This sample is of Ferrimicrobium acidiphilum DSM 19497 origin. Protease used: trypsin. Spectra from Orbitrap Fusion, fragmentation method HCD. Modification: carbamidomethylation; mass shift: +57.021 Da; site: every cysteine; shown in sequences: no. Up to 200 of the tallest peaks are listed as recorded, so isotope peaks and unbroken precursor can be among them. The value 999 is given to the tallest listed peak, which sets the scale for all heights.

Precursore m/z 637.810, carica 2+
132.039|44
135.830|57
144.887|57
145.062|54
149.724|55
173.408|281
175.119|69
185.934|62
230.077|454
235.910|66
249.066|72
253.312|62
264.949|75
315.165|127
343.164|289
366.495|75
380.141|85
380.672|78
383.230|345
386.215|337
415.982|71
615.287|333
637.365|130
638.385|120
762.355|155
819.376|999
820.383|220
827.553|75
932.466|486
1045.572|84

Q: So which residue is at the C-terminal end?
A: That is arginine (R).

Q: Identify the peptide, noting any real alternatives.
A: DNIIGFGGDPNR (prob. 99%)

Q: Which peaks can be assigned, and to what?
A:
175.119 → y1 +R
386.215 → y3 +PN
615.287 → y6 +GGD
762.355 → y7 +F
819.376 → y8 +G
932.466 → y9 +I
230.077 → b2 +DN
343.164 → b3 +I
315.165 → a3
820.383 → y8 isotope

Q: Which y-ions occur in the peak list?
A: y1, y3, y6, y7, y8 and y9.

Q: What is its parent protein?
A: Carboxylic ester hydrolase (pnbA, A0A0D8FW75), residues 180 to 191.

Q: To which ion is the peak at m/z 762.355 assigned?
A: Identity of m/z 762.355: y7 - the last 7 residues (FGGDPNR), charge 1+.

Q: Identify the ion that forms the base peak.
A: The signal at m/z 819.376 corresponds to y8, namely the last 8 residues (GFGGDPNR), charge 1+.